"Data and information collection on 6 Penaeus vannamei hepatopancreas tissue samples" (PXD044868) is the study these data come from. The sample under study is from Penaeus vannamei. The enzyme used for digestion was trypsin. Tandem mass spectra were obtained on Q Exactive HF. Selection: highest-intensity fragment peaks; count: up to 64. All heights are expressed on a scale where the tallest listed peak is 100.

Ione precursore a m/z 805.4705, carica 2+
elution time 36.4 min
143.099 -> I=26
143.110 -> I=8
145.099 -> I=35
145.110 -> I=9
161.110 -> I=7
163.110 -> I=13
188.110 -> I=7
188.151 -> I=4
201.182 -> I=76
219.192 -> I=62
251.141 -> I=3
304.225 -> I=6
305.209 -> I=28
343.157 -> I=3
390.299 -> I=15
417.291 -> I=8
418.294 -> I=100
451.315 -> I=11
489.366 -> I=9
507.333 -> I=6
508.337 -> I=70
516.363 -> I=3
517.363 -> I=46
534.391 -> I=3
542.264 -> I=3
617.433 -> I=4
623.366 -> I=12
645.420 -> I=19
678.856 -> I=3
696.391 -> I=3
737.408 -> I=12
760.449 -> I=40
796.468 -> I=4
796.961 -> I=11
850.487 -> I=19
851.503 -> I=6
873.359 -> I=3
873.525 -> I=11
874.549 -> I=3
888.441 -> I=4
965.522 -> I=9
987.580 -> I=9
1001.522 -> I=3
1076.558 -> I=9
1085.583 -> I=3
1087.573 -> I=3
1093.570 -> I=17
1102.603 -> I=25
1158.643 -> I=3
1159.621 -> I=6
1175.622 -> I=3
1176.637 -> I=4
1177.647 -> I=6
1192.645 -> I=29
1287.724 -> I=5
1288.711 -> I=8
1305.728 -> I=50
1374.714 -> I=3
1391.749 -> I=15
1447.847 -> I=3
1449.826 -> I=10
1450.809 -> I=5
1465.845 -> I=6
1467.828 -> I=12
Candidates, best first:
1) [+304.2054]-LVQDLNDGK[+304.2054]: firm, 99%
Formula: C56[13C]14H120N18[15N]2O22
Error: -2.0 ppm
Intensity explained: 55%
Backbone bonds with an ion: 8 of 8
Observed mass: 1608.926 Da
Residues whose order the peaks leave open: none
Peak identities: b1 (418.29); y2 (508.34); b2 (517.36); b4 (760.45); y8 (1192.65); cleaved tag (305.21); b7 (1102.60); y5 (850.49); b3 (645.42); y7 (1093.57); a1 (390.30); y3 (623.37); y4 (737.41); b5 (873.53); y1 (451.32); prec-NH3++ (796.96); y7-NH3 (1076.56); y6 (965.52); a2 (489.37); b6 (987.58); b8 (1159.62); a3 (617.43); prec-H2O++ (796.47); y8-NH3 (1175.62); b7-NH3 (1085.58); internal VQD (343.16)